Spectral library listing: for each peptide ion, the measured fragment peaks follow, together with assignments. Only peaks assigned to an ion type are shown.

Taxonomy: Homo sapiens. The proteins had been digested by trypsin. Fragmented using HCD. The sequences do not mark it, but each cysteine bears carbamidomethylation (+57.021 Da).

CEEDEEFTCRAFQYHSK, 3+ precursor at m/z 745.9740
  Mz 102.055, i 13, assignment imm. E
  Mz 110.071, i 36, assignment imm. H
  Mz 129.103, i 8, assignment y1-18
  Mz 133.043, i 47, assignment a1
  Mz 136.076, i 12, assignment imm. Y
  Mz 147.113, i 19, assignment y1
  Mz 234.146, i 26, assignment y2
  Mz 262.086, i 100, assignment a2
  Mz 290.082, i 51, assignment b2
  Mz 371.206, i 26, assignment y3
  Mz 419.126, i 19, assignment b3
  Mz 534.268, i 8, assignment y4
  Mz 649.312, i 17, assignment y10^2
  Mz 649.816, i 19, assignment y10^2 M+1
  Mz 722.853, i 14, assignment y11^2
  Mz 723.351, i 20, assignment y11^2 M+1
  Mz 739.980, i 23, assignment precursor-18^3
  Mz 778.852, i 15, assignment y12-17^2
  Mz 787.372, i 19, assignment y12^2
  Mz 787.868, i 28, assignment y12^2 M+1
  Mz 843.386, i 13, assignment y13-17^2
  Mz 851.889, i 40, assignment y13^2
  Mz 900.407, i 15, assignment y14-18^2
  Mz 900.899, i 19, assignment y14-17^2
  Mz 909.402, i 54, assignment y14^2
  Mz 964.927, i 22, assignment y15-18^2
  Mz 965.422, i 31, assignment y15-17^2
  Mz 973.921, i 83, assignment y15^2
  Mz 1019.503, i 9, assignment y8-17
  Mz 1029.949, i 13, assignment y16-17^2
  Mz 1038.455, i 22, assignment y16^2
Probability correct: 99%

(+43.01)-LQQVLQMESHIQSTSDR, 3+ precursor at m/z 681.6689
  Mz 101.071, i 56, assignment imm. Q
  Mz 110.072, i 42, assignment imm. H
  Mz 129.102, i 63, assignment a1
  Mz 157.097, i 35, assignment b1
  Mz 175.119, i 50, assignment y1
  Mz 185.165, i 20, assignment internal VL-28
  Mz 200.139, i 16, assignment internal QV-28
  Mz 213.160, i 14, assignment internal VL
  Mz 228.135, i 23, assignment internal QV
  Mz 242.150, i 86, assignment internal LQ
  Mz 257.124, i 41, assignment internal QQ
  Mz 285.156, i 47, assignment b2
  Mz 341.219, i 22, assignment internal QVL
  Mz 413.215, i 55, assignment b3
  Mz 469.276, i 13, assignment internal QQVL
  Mz 472.232, i 17, assignment y8^2
  Mz 478.227, i 15, assignment y4
  Mz 512.283, i 25, assignment b4
  Mz 515.748, i 24, assignment y9^2
  Mz 565.258, i 44, assignment y5
  Mz 580.268, i 15, assignment y10^2
  Mz 645.790, i 59, assignment y11^2
  Mz 693.315, i 75, assignment y6
  Mz 700.815, i 31, assignment y12-18^2
  Mz 701.309, i 65, assignment y12-17^2
  Mz 709.821, i 34, assignment y12^2
  Mz 766.362, i 100, assignment y13^2
  Mz 806.400, i 46, assignment y7
  Mz 815.897, i 46, assignment y14^2
  Mz 870.920, i 17, assignment y15-18^2
  Mz 871.417, i 49, assignment y15-17^2
  Mz 879.925, i 31, assignment y15^2
  Mz 935.445, i 23, assignment y16-17^2
  Mz 943.459, i 25, assignment y8
  Mz 1030.491, i 45, assignment y9
  Mz 1159.535, i 35, assignment y10
  Mz 1290.574, i 38, assignment y11
  Mz 1418.636, i 12, assignment y12
Probability correct: 99%

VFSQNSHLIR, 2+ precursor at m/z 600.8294
  Mz 101.072, i 14, assignment imm. Q
  Mz 110.072, i 100, assignment imm. H
  Mz 120.081, i 40, assignment imm. F
  Mz 175.119, i 27, assignment y1
  Mz 219.149, i 59, assignment a2
  Mz 247.144, i 21, assignment b2
  Mz 288.203, i 9, assignment y2
  Mz 401.287, i 6, assignment y3
  Mz 425.730, i 8, assignment y7-17^2
  Mz 468.755, i 10, assignment y8-18^2
  Mz 477.759, i 38, assignment y8^2
  Mz 538.347, i 8, assignment y4
  Mz 542.286, i 3, assignment y9-18^2
  Mz 551.294, i 30, assignment y9^2
  Mz 591.821, i 11, assignment precursor-18^2
  Mz 592.314, i 14, assignment precursor-17^2
  Mz 625.378, i 15, assignment y5
  Mz 739.422, i 29, assignment y6
  Mz 772.374, i 2, assignment a7
  Mz 800.373, i 2, assignment b7
  Mz 867.482, i 16, assignment y7
  Mz 936.498, i 2, assignment y8-18
  Mz 937.488, i 6, assignment y8-17
  Mz 954.512, i 85, assignment y8
  Mz 1101.579, i 8, assignment y9
Probability correct: 99%